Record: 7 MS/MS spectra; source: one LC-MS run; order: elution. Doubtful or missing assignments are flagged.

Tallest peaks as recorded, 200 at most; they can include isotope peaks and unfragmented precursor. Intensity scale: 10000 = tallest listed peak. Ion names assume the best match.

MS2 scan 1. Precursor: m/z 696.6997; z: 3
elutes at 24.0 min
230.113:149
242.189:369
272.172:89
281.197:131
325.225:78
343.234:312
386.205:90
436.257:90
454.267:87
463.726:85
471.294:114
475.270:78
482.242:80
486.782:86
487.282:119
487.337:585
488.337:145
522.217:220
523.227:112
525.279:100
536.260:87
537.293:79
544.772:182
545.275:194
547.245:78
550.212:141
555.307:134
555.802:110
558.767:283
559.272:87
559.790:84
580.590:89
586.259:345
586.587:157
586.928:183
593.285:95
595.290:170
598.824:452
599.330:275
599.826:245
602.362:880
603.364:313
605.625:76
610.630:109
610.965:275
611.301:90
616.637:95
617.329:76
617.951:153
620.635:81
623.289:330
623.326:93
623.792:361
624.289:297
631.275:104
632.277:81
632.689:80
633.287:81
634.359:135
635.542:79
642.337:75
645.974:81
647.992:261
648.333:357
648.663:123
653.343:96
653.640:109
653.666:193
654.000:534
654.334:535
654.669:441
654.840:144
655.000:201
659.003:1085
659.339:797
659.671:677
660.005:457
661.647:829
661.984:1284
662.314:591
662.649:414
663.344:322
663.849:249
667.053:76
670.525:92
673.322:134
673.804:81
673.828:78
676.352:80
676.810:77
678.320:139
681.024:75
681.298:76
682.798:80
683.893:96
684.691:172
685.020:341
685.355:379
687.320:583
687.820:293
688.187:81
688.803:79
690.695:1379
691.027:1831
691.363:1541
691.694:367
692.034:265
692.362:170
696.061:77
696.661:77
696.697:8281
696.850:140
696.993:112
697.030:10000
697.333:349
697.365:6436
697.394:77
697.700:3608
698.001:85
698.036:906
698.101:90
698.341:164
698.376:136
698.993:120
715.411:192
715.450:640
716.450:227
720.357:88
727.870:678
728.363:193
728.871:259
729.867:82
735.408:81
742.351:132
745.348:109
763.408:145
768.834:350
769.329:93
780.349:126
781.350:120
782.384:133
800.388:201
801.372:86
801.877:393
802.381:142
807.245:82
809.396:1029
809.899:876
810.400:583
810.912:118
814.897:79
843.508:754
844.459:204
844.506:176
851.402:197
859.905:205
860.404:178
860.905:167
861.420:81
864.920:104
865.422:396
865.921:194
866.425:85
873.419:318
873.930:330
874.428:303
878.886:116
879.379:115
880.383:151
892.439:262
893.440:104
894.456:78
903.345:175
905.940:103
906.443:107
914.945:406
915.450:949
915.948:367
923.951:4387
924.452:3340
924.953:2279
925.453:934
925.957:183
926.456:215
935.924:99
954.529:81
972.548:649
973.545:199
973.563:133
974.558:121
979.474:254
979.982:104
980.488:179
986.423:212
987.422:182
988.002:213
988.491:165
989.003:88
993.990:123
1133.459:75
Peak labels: 487.337: y4 | 602.362: y5 | 715.450: y6 | 843.508: y7 | 972.548: y8 | 486.782: y8++ | 555.307: y9++ | 598.824: y10++ | 663.344: y11++ | 727.870: y12++ | 809.396: y13++ | 873.419: y14++ | 923.951: y15++ | 988.002: y16++ | 659.003: y16+++ | 242.189: b2 | 343.234: b3 | 471.294: b4 | 634.359: b5 | 763.408: b6 | 892.439: b7 | 979.474: b8 | 558.767: b9++ | 623.289: b10++ | 687.320: b11++ | 801.372: b13++ | 954.529: y8-H2O | 800.388: y13-H2O++ | 864.920: y14-NH3++ | 914.945: y15-H2O++ | 915.450: y15-NH3++ | 325.225: b3-H2O | 454.267: b4-NH3 | 617.329: b5-NH3 | 678.320: b11-H2O++ | 735.408: a6 | 690.695: prec-H2O+++ | 696.697: prec+++ | 230.113: int TQ | 522.217: int TQYE | 550.212: int QYEE | 488.337: y4 isotope | 559.272: b9++ isotope | 599.330: y10++ isotope | 599.826: y10++ 2nd isotope | 603.364: y5 isotope | 623.792: b10++ isotope | 624.289: b10++ 2nd isotope | 659.339: y16+++ isotope | 659.671: y16+++ 2nd isotope | 660.005: y16+++ 3rd isotope | 663.849: y11++ isotope | 687.820: b11++ isotope | 691.027: prec-H2O+++ isotope | 691.363: prec-H2O+++ 2nd isotope | 691.694: prec-H2O+++ 3rd isotope | 697.030: prec+++ isotope | 697.365: prec+++ 2nd isotope | 697.700: prec+++ 3rd isotope | 716.450: y6 isotope | 809.899: y13++ isotope | 810.400: y13++ 2nd isotope | 844.506: y7 isotope | 893.440: b7 isotope | 915.948: y15-NH3++ isotope | 924.452: y15++ isotope | 924.953: y15++ 2nd isotope | 925.453: y15++ 3rd isotope | 973.545: y8 isotope
Proposed peptides:
1. LKTQYEESHEQIDALRK (0.75)

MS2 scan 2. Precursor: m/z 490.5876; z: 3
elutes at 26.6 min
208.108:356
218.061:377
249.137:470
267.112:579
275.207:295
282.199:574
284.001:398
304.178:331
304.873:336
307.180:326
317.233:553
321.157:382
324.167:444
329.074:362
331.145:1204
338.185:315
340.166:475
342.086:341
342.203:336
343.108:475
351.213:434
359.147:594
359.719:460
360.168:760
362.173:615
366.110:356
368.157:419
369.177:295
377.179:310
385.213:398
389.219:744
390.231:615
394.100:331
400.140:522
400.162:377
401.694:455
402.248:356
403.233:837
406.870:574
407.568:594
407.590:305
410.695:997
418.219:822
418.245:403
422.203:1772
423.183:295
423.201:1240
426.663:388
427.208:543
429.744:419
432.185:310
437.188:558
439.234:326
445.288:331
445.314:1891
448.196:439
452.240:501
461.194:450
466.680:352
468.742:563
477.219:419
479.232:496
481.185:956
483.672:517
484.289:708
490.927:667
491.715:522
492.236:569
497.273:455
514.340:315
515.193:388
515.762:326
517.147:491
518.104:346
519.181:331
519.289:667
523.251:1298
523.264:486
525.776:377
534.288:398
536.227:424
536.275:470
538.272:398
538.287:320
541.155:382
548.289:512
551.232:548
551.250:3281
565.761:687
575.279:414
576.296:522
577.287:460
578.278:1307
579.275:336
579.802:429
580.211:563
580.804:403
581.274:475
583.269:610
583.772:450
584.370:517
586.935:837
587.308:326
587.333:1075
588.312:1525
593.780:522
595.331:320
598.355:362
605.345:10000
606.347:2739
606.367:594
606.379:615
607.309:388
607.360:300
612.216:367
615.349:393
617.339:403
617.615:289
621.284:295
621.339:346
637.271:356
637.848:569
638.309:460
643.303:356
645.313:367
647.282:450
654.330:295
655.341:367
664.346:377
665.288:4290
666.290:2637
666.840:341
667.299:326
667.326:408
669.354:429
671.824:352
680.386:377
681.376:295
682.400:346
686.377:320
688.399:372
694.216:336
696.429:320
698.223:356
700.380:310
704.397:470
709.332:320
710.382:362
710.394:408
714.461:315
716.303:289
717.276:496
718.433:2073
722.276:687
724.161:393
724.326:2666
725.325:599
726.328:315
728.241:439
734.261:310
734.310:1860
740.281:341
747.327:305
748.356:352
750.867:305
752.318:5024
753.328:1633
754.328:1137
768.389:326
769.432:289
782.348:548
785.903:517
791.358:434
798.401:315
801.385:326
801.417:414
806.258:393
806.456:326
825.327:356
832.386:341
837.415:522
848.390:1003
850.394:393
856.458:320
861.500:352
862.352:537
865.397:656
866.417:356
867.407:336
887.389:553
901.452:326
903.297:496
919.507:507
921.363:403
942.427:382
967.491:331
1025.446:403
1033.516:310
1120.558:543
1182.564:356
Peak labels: 275.207: y2 | 445.314: y4 | 605.345: y5 | 718.433: y6 | 359.719: y6++ | 403.233: y7++ | 919.507: y8 | 515.762: y9++ | 551.250: b5 | 665.288: b6 | 752.318: b7 | 865.397: b8 | 1025.446: b9 | 588.312: y5-NH3 | 208.108: b2-H2O | 307.180: b3-H2O | 422.203: b4-H2O | 423.183: b4-NH3 | 647.282: b6-H2O | 734.310: b7-H2O | 848.390: b8-NH3 | 523.251: a5 | 724.326: a7 | 837.415: a8 | 218.061: int C[Carbamidomethyl]G | 331.145: int IC[Carbamidomethyl]G | 606.347: y5 isotope | 666.290: b6 isotope | 667.299: b6 2nd isotope | 725.325: a7 isotope | 726.328: a7 2nd isotope | 753.328: b7 isotope | 754.328: b7 2nd isotope
Proposed peptides:
1. QPVDE[Dehydrated]NSIC[Carbamidomethyl]GLKK (0.45)
2. QPVD[Dehydrated]ENSIC[Carbamidomethyl]GLKK (0.40)
Too few site-determining ions to place the modification firmly.

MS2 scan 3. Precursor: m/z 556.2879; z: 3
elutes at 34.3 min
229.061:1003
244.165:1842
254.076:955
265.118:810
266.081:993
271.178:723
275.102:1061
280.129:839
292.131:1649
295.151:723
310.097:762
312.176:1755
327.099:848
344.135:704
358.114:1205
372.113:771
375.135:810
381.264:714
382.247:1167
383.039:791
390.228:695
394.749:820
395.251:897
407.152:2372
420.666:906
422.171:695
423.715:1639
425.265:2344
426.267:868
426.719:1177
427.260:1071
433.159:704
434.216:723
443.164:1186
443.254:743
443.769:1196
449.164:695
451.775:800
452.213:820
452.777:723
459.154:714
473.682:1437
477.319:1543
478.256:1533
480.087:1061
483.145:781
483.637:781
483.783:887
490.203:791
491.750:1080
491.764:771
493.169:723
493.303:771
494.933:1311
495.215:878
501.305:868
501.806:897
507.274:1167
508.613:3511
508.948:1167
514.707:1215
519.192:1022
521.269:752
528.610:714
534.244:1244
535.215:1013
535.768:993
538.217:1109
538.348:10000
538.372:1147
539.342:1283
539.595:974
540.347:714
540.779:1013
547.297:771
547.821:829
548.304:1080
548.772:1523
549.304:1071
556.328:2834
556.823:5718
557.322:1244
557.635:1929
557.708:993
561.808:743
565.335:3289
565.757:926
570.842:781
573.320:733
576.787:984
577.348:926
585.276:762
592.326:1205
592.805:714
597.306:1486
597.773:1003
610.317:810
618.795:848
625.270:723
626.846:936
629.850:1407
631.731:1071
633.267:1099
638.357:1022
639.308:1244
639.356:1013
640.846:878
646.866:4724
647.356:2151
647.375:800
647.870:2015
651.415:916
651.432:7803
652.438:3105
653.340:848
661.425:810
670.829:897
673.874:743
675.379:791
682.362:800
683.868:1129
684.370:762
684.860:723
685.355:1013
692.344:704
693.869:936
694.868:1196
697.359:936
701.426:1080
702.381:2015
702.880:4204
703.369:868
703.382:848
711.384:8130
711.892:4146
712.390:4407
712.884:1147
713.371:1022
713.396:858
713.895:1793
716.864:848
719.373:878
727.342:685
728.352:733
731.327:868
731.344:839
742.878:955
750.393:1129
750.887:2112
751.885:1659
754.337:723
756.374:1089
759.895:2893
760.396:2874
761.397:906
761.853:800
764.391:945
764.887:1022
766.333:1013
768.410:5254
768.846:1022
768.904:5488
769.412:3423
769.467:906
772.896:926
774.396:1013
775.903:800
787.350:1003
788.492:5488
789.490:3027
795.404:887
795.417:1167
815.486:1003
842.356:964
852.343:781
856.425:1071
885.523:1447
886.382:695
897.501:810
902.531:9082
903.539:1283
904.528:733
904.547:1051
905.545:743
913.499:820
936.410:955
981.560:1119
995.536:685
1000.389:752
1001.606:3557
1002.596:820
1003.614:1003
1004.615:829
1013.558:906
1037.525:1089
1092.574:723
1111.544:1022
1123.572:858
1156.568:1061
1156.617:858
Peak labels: 425.265: y3 | 538.348: y4 | 651.432: y5 | 788.492: y6 | 394.749: y6++ | 902.531: y7 | 451.775: y7++ | 1001.606: y8 | 501.305: y8++ | 565.335: y9++ | 646.866: y10++ | 711.384: y11++ | 768.410: y12++ | 375.135: b3 | 443.254: y7-NH3++ | 638.357: y10-NH3++ | 702.381: y11-H2O++ | 702.880: y11-NH3++ | 759.895: y12-NH3++ | 292.131: int YQ | 535.215: int NEYQ | 426.267: y3 isotope | 501.806: y8++ isotope | 652.438: y5 isotope | 703.382: y11-NH3++ isotope | 711.892: y11++ isotope | 712.390: y11++ 2nd isotope | 760.396: y12-NH3++ isotope | 789.490: y6 isotope | 903.539: y7 isotope | 904.547: y7 2nd isotope | 905.545: y7 3rd isotope
Proposed peptides:
1. MNEYQVNHLIVHR[Methyl] (0.50)

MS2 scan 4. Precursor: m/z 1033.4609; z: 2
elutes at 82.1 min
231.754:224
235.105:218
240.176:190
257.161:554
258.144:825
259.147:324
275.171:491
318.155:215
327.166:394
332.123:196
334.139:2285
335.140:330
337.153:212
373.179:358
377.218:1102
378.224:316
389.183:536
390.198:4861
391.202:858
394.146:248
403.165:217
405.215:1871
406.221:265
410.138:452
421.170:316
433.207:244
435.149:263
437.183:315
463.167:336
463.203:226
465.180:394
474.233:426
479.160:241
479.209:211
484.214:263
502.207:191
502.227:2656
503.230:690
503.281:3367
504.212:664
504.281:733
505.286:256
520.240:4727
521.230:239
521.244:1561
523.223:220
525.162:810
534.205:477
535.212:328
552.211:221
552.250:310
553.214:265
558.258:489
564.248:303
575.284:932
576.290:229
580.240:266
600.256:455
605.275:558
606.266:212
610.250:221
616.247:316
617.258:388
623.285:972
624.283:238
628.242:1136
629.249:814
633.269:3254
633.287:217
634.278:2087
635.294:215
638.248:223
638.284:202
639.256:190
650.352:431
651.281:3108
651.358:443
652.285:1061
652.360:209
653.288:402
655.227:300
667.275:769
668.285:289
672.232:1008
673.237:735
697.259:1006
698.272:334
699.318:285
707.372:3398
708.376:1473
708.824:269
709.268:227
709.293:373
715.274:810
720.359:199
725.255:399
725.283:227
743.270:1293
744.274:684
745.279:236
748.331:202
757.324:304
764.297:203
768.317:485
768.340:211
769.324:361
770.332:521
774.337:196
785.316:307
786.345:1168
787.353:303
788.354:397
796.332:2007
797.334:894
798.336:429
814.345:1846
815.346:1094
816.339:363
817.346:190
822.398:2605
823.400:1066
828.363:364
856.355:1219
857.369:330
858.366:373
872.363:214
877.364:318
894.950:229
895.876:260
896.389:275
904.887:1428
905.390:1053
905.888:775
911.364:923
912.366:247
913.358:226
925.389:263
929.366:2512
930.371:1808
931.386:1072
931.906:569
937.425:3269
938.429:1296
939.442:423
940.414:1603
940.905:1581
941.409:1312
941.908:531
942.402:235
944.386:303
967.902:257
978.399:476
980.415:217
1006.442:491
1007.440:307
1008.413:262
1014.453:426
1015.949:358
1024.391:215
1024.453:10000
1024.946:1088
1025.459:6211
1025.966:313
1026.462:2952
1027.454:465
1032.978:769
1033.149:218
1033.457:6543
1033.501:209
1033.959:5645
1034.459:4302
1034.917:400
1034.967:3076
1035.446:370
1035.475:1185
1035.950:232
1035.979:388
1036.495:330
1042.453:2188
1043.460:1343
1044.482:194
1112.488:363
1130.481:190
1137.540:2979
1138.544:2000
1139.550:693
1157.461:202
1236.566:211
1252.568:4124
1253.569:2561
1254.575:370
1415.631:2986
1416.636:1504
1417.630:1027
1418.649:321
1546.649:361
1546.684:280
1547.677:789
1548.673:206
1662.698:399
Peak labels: 275.171: y2 | 390.198: y3 | 503.281: y4 | 650.352: y5 | 707.372: y6 | 822.398: y7 | 937.425: y8 | 1024.453: y9 | 1137.540: y10 | 1252.568: y11 | 1415.631: y12 | 1546.684: y13 | 904.887: y15++ | 940.414: y16++ | 258.144: b3 | 405.215: b4 | 520.240: b5 | 651.281: b6 | 814.345: b7 | 929.366: b8 | 1042.453: b9 | 257.161: y2-H2O | 1006.442: y9-H2O | 699.318: y12-H2O++ | 895.876: y15-H2O++ | 502.227: b5-H2O | 633.269: b6-H2O | 796.332: b7-H2O | 911.364: b8-H2O | 377.218: a4 | 623.285: a6 | 786.345: a7 | 1014.453: a9 | 1033.457: prec++ | 334.139: int AFD | 394.146: int FDM | 410.138: int DMY | 433.207: int VAFD | 435.149: int DDGF | 465.180: int AFDM | 479.209: int YDIS | 523.223: int MYDI | 525.162: int DMYD | 259.147: b3 isotope | 335.140: int AFD isotope | 378.224: a4 isotope | 391.202: y3 isotope | 406.221: b4 isotope | 503.230: b5-H2O isotope | 504.281: y4 isotope | 505.286: y4 2nd isotope | 521.244: b5 isotope | 624.283: a6 isotope | 634.278: b6-H2O isotope | 652.285: b6 isotope | 653.288: b6 2nd isotope | 708.376: y6 isotope | 787.353: a7 isotope | 797.334: b7-H2O isotope | 798.336: b7-H2O 2nd isotope | 815.346: b7 isotope | 823.400: y7 isotope | 905.390: y15++ isotope | 905.888: y15++ 2nd isotope | 912.366: b8-H2O isotope | 930.371: b8 isotope | 938.429: y8 isotope | 1007.440: y9-H2O isotope | 1025.459: y9 isotope | 1026.462: y9 2nd isotope | 1033.959: prec++ isotope | 1034.459: prec++ 2nd isotope | 1034.967: prec++ 3rd isotope | 1043.460: b9 isotope | 1138.544: y10 isotope | 1139.550: y10 2nd isotope | 1253.569: y11 isotope | 1254.575: y11 2nd isotope | 1416.636: y12 isotope | 1417.630: y12 2nd isotope
Proposed peptides:
1. SVAFDMYDISDDGFIDQK (0.99)
Matched intensity: 73% | Bonds covered: 15 of 17 | Residues the ladder does not order: S1-V2, Q17-K18

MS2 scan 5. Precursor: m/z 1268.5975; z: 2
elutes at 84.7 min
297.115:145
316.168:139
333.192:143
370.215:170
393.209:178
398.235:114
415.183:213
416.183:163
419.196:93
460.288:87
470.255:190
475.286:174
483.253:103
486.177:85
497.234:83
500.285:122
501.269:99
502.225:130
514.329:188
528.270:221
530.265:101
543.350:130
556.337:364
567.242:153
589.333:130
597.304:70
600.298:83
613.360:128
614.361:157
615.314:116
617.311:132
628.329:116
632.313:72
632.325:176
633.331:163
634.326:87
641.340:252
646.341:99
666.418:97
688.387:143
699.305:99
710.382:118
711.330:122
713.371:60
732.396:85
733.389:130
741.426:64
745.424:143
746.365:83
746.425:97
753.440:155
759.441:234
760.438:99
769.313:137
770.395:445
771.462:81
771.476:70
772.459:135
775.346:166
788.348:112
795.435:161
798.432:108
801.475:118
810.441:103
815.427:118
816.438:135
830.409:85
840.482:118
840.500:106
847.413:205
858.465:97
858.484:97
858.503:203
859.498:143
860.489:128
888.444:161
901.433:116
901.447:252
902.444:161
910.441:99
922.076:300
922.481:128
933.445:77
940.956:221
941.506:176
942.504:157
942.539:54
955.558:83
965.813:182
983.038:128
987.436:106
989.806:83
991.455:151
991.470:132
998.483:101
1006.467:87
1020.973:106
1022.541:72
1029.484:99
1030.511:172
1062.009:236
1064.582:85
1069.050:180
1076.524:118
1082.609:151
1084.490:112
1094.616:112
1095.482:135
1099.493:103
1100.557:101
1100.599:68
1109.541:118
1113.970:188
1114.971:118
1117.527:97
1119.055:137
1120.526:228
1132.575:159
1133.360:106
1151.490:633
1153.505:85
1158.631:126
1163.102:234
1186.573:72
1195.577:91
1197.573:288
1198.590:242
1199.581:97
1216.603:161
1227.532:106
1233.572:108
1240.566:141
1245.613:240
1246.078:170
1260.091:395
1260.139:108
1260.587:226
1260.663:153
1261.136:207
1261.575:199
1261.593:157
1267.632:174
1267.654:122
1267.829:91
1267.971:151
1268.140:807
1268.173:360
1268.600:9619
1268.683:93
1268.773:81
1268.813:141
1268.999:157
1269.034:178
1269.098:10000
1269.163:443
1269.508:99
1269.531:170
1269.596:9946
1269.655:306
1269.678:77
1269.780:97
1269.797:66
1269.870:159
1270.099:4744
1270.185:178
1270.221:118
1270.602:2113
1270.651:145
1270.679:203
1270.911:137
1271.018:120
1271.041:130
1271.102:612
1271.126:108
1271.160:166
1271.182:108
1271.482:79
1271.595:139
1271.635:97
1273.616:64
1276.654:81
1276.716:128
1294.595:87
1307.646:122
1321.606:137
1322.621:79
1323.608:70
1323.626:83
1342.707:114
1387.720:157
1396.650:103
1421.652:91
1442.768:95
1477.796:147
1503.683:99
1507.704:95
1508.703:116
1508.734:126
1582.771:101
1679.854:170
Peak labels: nothing assigned
Proposed peptides: no confident match

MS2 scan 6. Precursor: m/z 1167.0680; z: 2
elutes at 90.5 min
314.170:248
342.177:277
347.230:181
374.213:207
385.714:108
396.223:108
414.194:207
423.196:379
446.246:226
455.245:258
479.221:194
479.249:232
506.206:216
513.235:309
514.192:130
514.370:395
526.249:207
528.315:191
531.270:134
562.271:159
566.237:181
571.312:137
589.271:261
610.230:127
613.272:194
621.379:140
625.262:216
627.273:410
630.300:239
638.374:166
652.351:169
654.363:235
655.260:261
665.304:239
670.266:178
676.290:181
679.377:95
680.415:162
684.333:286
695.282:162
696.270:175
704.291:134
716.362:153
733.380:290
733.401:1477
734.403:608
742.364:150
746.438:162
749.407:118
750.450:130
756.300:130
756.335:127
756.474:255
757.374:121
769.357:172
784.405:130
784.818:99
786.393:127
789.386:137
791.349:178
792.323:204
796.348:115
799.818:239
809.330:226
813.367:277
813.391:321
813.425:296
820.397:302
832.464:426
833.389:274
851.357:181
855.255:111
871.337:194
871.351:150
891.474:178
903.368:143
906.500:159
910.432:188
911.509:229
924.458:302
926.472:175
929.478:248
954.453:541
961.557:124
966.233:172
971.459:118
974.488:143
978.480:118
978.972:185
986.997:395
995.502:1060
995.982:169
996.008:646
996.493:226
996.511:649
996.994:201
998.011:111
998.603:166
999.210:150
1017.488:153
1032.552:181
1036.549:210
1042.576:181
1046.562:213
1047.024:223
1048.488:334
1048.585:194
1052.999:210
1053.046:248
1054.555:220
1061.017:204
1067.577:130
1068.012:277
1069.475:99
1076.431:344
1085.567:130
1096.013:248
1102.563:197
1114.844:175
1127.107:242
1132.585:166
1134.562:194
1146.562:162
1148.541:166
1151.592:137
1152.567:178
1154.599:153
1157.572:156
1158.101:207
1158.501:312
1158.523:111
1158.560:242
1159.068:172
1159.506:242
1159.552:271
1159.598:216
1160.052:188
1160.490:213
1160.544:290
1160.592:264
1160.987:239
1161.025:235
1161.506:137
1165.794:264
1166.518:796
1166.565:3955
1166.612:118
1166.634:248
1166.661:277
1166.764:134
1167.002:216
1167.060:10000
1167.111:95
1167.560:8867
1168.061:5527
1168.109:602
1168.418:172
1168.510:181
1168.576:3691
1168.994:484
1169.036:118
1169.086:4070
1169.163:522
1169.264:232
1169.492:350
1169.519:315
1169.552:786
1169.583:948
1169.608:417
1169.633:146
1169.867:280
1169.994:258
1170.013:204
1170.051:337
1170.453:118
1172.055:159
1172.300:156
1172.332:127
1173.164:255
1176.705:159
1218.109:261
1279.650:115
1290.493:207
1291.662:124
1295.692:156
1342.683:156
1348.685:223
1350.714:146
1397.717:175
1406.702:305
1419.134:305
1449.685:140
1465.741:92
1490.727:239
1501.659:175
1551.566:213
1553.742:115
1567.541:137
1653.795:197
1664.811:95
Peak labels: 566.237: y4 | 891.474: y7 | 1134.562: y9 | 1348.685: y11 | 910.432: y15++ | 978.972: y16++ | 513.235: b4 | 627.273: b5 | 756.300: b6 | 871.337: b7 | 1653.795: b14 | 769.357: b13-NH3++ | 1157.572: prec-H2O++
Proposed peptides:
1. MMIHNEDLTLNELVLMMER picked at isotope +1 (0.85)
Matched intensity: 3% | Bonds covered: 10 of 18 | Residues the ladder does not order: M1-I3, T9-L10, N11-E12, L13-V14, M16-R19

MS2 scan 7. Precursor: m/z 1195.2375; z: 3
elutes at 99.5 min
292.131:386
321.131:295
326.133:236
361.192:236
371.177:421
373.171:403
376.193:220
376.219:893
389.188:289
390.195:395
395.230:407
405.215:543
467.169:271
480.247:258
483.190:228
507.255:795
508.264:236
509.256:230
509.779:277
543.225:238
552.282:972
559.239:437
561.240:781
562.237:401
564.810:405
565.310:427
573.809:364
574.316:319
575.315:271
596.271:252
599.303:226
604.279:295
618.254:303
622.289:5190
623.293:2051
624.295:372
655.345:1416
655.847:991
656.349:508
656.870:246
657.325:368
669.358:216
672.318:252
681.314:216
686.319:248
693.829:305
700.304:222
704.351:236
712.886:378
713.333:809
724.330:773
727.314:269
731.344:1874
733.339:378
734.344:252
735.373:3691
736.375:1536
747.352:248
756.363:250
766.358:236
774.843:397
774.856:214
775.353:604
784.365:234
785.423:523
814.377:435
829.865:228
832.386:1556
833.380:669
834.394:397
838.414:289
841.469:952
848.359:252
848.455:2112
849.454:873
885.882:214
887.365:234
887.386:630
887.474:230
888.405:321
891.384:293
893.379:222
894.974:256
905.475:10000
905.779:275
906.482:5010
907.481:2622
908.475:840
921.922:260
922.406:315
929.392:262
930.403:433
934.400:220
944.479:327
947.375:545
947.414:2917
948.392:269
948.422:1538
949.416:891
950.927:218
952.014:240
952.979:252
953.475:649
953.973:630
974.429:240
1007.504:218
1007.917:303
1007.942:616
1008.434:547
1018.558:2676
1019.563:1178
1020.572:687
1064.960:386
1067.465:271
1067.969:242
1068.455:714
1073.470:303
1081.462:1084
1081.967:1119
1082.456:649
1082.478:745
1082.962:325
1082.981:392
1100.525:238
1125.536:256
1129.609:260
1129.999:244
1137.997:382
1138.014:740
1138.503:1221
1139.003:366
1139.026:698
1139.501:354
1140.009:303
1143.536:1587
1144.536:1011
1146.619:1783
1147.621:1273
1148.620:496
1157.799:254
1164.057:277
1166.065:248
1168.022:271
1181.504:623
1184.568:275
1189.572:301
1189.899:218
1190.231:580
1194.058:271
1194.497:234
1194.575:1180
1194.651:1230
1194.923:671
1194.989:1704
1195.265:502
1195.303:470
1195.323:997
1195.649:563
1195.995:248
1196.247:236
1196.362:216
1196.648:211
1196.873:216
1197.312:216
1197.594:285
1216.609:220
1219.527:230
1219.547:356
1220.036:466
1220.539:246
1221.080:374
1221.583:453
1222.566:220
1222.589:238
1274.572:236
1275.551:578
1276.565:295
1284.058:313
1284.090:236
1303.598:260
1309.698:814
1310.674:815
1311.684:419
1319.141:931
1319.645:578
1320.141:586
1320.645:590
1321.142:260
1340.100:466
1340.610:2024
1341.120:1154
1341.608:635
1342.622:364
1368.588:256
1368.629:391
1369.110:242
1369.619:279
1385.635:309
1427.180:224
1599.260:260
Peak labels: 376.219: y3 | 944.479: y16++ | 389.188: b4 | 561.240: b6 | 618.254: b7 | 731.344: b8 | 832.386: b9 | 947.414: b10 | 1143.536: b12 | 1385.635: b14 | 371.177: b4-H2O | 543.225: b6-H2O | 713.333: b8-H2O | 814.377: b9-H2O | 929.392: b10-H2O | 1125.536: b12-H2O | 361.192: a4 | 930.403: b10-H2O isotope | 948.422: b10 isotope | 1144.536: b12 isotope
Proposed peptides:
1. GMSIGDGLTDPVNQYM[Oxidation]YGDFLYQ[Deamidated]IGLIDLTQK picked at isotope +1 (0.40)
2. GMSIGDGLTDPVNQYM[Oxidation]YGDFLYQIGLIDLTQK picked at isotope +2 (0.25)
3. GMSIGDGLTDPVN[Deamidated]QYM[Oxidation]YGDFLYQIGLIDLTQK picked at isotope +1 (0.05)
The extra dalton could be deamidation or an isotope peak.

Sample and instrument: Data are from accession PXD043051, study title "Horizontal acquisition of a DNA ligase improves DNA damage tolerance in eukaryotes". The analysed material came from Adineta vaga. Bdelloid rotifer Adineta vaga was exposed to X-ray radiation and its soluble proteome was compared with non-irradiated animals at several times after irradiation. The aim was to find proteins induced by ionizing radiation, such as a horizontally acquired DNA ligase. Recorded for this sample: material: whole animal soluble protein extract. The protease used was trypsin. The peptides were measured on timsTOF Pro.